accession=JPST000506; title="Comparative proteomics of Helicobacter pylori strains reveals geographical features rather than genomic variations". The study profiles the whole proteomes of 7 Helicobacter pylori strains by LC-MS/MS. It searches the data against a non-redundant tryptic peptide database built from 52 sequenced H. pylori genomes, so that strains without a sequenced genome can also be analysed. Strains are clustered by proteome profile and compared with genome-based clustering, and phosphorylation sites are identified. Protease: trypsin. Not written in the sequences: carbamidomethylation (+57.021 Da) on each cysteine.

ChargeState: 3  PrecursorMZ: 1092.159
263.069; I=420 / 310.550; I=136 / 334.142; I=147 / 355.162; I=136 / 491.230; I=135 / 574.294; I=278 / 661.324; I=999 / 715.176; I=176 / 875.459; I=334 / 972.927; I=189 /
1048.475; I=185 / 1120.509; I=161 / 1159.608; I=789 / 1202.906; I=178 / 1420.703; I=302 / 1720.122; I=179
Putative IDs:
- DM[+15.9949]VGDYFTFEQDYLNNFGNLTLSGQNQK [0.60]
Precursor neutral mass: 3273.455 Da
Assignments:
263.069; I=420 [b2] / 310.550; I=136 [?] / 334.142; I=147 [a3] / 355.162; I=136 [b4-CH4SO] / 491.230; I=135 [?] / 574.294; I=278 [y5] / 661.324; I=999 [y6] / 715.176; I=176 [?] / 875.459; I=334 [y8] / 972.927; I=189 [?] /
1048.475; I=185 [?] / 1120.509; I=161 [?] / 1159.608; I=789 [y11] / 1202.906; I=178 [?] / 1420.703; I=302 [y13] / 1720.122; I=179 [?]